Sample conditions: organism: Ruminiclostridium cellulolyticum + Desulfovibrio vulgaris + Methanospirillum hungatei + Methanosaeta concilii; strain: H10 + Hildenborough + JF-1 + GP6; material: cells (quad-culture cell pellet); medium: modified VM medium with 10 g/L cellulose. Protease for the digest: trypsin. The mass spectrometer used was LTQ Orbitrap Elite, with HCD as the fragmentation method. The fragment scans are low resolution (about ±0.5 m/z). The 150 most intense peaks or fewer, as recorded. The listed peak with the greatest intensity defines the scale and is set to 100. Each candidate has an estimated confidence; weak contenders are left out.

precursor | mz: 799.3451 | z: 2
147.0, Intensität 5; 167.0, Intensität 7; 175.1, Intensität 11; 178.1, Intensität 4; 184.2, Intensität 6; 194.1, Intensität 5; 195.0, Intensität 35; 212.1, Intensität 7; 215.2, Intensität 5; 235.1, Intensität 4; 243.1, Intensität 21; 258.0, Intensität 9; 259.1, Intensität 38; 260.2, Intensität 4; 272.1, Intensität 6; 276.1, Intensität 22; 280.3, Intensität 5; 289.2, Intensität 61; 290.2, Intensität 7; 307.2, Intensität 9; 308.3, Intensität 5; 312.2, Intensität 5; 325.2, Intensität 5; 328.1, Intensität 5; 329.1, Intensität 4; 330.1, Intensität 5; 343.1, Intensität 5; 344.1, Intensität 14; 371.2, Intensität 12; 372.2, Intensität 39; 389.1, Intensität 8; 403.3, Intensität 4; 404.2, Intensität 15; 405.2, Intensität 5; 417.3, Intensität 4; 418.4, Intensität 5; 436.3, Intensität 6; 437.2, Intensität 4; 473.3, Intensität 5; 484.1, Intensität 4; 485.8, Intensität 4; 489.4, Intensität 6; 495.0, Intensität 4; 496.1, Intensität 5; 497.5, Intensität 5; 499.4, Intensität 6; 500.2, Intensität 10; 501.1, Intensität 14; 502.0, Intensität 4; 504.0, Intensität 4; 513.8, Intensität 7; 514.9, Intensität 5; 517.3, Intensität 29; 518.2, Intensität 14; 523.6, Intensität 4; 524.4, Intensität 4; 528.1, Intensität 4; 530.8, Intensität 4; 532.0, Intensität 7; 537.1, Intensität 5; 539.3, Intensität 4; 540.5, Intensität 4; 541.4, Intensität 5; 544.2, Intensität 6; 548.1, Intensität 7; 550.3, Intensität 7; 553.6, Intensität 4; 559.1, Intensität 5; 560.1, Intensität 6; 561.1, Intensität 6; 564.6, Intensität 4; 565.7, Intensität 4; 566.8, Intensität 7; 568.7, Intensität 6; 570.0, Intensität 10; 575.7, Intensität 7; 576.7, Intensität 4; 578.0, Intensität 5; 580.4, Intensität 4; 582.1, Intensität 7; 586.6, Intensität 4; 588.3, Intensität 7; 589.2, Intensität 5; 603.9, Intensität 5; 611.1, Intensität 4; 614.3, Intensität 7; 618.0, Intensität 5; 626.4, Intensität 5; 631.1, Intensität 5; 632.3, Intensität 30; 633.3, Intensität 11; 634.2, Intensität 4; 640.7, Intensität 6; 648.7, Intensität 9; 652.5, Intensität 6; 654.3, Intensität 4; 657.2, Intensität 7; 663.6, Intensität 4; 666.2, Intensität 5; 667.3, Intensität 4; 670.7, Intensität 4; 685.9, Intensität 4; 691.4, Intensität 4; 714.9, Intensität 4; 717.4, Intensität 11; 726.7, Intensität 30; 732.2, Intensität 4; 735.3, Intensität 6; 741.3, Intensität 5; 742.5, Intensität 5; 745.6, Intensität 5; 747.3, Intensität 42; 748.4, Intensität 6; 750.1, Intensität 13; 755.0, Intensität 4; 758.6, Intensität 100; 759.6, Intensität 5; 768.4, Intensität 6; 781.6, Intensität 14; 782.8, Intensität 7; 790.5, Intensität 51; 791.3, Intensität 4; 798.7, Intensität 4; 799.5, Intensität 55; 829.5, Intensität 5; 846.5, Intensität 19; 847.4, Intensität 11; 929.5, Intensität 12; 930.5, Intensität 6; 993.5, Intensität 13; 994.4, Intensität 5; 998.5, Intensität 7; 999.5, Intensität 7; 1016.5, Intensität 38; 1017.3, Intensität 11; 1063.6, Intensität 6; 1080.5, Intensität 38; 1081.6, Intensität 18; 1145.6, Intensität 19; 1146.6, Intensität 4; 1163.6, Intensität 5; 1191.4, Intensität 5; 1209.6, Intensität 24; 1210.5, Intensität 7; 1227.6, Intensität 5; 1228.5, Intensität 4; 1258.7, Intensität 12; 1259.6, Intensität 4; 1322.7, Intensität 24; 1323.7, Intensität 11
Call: QM[Oxidation]LESM[Oxidation]VDDIDNR, probability 0.99
Mods: oxidation on M2 and oxidation on M6 | Intensity explained: 40% | Neutral mass: 1596.676 Da
Peaks accounted for: y(1) 175.1; y(2) 289.2; y(3) 404.2; y(4) 517.3; y(5) 632.3; y(6) 747.3; y(7) 846.5; y(8) 993.5; y(9) 1080.5; y(10) 1209.6; y(11) 1322.7; b(2) 276.1; b(3) 389.1; b(4) 518.2; y(2)-NH3 272.1; y(5)-H2O 614.3; b(2)-H2O 258.0; b(2)-NH3 259.1; b(3)-H2O 371.2; b(3)-NH3 372.2; b(4)-H2O 500.2; b(4)-NH3 501.1; b(5)-NH3 588.3; prec-H2O^2 790.5; y(3)+i 405.2; b(4)-NH3+i 502.0; y(5)+i 633.3; y(6)+i 748.4; y(7)+i 847.4; y(8)+i 994.4; y(9)+i 1081.6; y(10)+i 1210.5; y(11)+i 1323.7